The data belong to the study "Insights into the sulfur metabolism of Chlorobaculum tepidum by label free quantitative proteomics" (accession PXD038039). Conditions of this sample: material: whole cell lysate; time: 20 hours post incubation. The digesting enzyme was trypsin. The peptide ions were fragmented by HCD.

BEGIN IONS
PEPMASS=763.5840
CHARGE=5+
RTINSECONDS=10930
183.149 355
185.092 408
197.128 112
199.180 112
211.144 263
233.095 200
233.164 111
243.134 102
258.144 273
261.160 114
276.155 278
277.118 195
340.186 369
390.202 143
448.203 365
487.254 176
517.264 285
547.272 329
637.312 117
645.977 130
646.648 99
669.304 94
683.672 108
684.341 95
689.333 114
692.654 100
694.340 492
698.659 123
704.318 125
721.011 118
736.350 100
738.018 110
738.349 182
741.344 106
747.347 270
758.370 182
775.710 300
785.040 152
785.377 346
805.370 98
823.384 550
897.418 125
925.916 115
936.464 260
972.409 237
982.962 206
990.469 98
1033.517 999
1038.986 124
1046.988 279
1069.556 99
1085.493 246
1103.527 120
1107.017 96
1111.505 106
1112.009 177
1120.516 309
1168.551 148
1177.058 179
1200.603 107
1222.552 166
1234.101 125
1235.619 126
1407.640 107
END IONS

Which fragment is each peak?
ion	m/z
int PL-CO	183.149
int PL	211.144
a2	233.095
int FL-CO	233.164
int EI	243.134
y2-H2O	258.144
int FL	261.160
y2	276.155
int EF	277.118
int PLE	340.186
int IEF	390.202
y4	448.203
int PLEF	487.254
y9++	517.264
y5	547.272
y6	694.340
b12++	704.318
b19+++	747.347
b20+++	785.040
b20+++ isotope	785.377
y7-H2O	805.370
y7	823.384
b16++	925.916
y8	936.464
b8	972.409
y9	1033.517
b18++	1046.988
b9	1085.493
b19-H2O++	1111.505
b19-NH3++	1112.009
b19++	1120.516
b20-NH3++	1168.551
b20++	1177.058
b10	1222.552
y11	1235.619
b12	1407.640

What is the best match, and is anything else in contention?
1. EMPAREEEIHNAKEEGIEFLLLTTPLEFVGDEK | 0.99